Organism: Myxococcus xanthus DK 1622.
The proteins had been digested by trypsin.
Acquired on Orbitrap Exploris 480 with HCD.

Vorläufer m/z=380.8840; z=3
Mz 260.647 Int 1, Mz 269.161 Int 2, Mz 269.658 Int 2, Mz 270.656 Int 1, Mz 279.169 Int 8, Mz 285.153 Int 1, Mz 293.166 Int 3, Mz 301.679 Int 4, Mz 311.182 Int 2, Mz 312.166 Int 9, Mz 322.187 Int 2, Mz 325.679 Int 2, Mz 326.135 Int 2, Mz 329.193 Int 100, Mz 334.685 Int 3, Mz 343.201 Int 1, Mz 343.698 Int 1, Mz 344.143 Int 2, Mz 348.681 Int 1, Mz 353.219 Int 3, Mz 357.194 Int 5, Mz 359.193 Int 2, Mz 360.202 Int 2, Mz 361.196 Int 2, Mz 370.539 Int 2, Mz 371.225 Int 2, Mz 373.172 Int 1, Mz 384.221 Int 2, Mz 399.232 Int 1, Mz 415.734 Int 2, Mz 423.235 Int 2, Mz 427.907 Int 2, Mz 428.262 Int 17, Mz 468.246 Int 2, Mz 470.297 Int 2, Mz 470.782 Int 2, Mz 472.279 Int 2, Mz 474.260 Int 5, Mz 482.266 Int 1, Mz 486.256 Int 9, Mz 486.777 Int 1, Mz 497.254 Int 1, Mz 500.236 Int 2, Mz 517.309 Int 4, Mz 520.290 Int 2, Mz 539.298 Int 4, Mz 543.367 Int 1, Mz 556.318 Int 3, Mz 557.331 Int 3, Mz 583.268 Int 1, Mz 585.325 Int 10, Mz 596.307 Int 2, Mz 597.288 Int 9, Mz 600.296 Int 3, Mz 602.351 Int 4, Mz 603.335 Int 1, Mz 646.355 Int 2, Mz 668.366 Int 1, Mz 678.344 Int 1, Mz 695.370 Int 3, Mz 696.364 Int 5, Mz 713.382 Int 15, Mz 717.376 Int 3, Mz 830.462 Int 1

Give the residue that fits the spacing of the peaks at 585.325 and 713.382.
The gap amounts to 128.057; the matching residue is glutamine (Q) at residue mass 128.059.

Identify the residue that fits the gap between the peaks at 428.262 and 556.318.
Measured gap 128.056 versus residue mass 128.059: a match to glutamine (Q).

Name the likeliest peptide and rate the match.
LKEDVQVPGR (almost certain, 99%)

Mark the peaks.
293.166 b5^2, 311.182 y3-H2O, 312.166 y3-NH3, 326.135 internal EDV-H2O, 329.193 y3, 344.143 internal EDV, 348.681 b6-NH3^2, 353.219 b3-H2O, 357.194 b6^2, 371.225 b3, 373.172 internal KED, 428.262 y4, 468.246 b4-H2O, 486.256 b4, 539.298 y5-NH3, 556.318 y5, 557.331 a5, 585.325 b5, 695.370 b6-H2O, 713.382 b6

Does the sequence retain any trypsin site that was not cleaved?
Missed sites: 1, after K2.

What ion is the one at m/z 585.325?
Peak at m/z 585.325, assigned b5: the first 5 residues (LKEDV), charge 1+.